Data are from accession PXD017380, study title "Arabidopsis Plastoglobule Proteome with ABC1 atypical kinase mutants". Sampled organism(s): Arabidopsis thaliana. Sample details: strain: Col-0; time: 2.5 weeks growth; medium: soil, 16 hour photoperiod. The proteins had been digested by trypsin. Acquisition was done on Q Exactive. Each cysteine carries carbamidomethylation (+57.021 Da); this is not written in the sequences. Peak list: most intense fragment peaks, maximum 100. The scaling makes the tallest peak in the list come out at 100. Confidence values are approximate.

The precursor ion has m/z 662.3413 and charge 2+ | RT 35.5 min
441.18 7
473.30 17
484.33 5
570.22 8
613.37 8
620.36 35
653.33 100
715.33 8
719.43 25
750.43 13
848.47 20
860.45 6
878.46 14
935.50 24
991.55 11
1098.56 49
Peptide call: QPYSEVFGIQR, weak; alternatively QPYSEVFGLQR, weak
Precursor neutral mass: 1322.668 Da
What each peak is, assuming the first: 620.36 y5 | 653.33 precursor-H2O^2+ | 719.43 y6 | 848.47 y7 | 935.50 y8 | 1098.56 y9